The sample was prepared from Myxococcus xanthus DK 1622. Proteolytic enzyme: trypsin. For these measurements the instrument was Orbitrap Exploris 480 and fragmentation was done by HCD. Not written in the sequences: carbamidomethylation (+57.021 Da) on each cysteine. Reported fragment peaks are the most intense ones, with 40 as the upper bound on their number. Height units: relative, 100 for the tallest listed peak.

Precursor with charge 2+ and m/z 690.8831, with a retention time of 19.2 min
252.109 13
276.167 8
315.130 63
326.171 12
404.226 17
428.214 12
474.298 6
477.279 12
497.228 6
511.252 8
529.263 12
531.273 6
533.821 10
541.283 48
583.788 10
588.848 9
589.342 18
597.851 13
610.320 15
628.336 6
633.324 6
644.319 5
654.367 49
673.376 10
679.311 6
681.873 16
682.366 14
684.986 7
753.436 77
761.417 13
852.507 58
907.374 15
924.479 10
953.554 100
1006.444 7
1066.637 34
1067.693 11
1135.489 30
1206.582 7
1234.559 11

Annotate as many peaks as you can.
m/z 276.167: y2+
m/z 315.130: b3+
m/z 404.226: y3+
m/z 428.214: b4+
m/z 477.279: y8++
m/z 511.252: b5-H2O+
m/z 529.263: b5+
m/z 533.821: y9++
m/z 541.283: y4+
m/z 588.848: y10-H2O++
m/z 589.342: y10-NH3++
m/z 597.851: y10++
m/z 610.320: b6-H2O+
m/z 628.336: b6+
m/z 654.367: y5+
m/z 681.873: parent-H2O++
m/z 682.366: parent-NH3++
m/z 753.436: y6+
m/z 852.507: y7+
m/z 953.554: y8+
m/z 1066.637: y9+

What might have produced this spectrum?
GEQLTVVLHQTR
How sure: secure, 99%

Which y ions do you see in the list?
y2, y3, y4, y5, y6, y7, y8, y9 and y10.